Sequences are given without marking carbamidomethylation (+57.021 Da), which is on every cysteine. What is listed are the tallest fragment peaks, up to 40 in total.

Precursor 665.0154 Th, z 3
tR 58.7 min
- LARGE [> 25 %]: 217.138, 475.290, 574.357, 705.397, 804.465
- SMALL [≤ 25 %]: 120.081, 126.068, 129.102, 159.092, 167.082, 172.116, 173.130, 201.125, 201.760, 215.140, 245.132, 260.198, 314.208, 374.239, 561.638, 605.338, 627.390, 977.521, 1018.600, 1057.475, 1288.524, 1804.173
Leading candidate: MIWEQNTATIVMVTNLK picked at isotope +1 - very likely
Theoretical neutral mass: 1991.0220 Da; Protein: Receptor-type tyrosine-protein phosphatase alpha (PTPRA, P18433); Precursor neutral mass: 1992.024 Da (M+1 peak)
Explained peaks:
  260.198 y2
  374.239 y3
  475.290 y4
  574.357 y5
  705.397 y6
  804.465 y7
  1018.600 y9
  245.132 b2
  129.102 y1-H2O
  1057.475 b9-H2O
  217.138 a2
  173.130 int VT-CO
  201.125 int VT
  215.140 int TI
  314.208 int TIV
  159.092 imm. W

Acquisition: The sample was sourced from Homo sapiens. Proteins were cut into peptides with trypsin. Fragmentation = HCD.